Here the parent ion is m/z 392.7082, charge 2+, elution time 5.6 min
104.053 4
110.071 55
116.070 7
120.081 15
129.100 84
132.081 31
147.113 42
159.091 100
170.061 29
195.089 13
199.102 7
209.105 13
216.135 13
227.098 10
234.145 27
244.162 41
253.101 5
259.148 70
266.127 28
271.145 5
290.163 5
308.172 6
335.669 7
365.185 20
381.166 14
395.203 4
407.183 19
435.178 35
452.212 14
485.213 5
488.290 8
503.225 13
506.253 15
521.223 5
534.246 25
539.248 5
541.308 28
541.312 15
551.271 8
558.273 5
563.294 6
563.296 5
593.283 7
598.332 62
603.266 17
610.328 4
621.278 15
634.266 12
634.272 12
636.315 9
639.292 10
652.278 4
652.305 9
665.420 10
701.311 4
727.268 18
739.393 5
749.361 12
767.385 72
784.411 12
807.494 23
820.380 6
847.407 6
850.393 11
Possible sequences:
  WGHAVSK: 0.99
Mods: none; Chemical formula: C36H53N11O9; Precursor error: -1.2 ppm; Cleavages seen: 5 of 6; Precursor neutral mass: 783.402 Da; Peptide ends: one end was not made by the enzyme; Residues the ladder does not order: A4-V5
Ions assigned:
104.053 4 unassigned
110.071 55 imm. H
116.070 7 unassigned
120.081 15 unassigned
129.100 84 unassigned
132.081 31 unassigned
147.113 42 y1
159.091 100 imm. W
170.061 29 unassigned
195.089 13 unassigned
199.102 7 unassigned
209.105 13 unassigned
216.135 13 y2-H2O
227.098 10 unassigned
234.145 27 y2
244.162 41 unassigned
253.101 5 unassigned
259.148 70 unassigned
266.127 28 GHA internal
271.145 5 unassigned
290.163 5 unassigned
308.172 6 HAV internal
335.669 7 unassigned
365.185 20 unassigned
381.166 14 b3
395.203 4 HAVS internal
407.183 19 unassigned
435.178 35 unassigned
452.212 14 unassigned
485.213 5 unassigned
488.290 8 unassigned
503.225 13 unassigned
506.253 15 unassigned
521.223 5 unassigned
534.246 25 unassigned
539.248 5 unassigned
541.308 28 y5
541.312 15 unassigned
551.271 8 b5
558.273 5 unassigned
563.294 6 unassigned
563.296 5 unassigned
593.283 7 unassigned
598.332 62 y6
603.266 17 unassigned
610.328 4 unassigned
621.278 15 unassigned
634.266 12 unassigned
634.272 12 unassigned
636.315 9 unassigned
639.292 10 unassigned
652.278 4 unassigned
652.305 9 unassigned
665.420 10 unassigned
701.311 4 unassigned
727.268 18 unassigned
739.393 5 unassigned
749.361 12 unassigned
767.385 72 unassigned
784.411 12 precursor
807.494 23 unassigned
820.380 6 unassigned
847.407 6 unassigned
850.393 11 unassigned

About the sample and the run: Enzymatic digestion was performed using trypsin.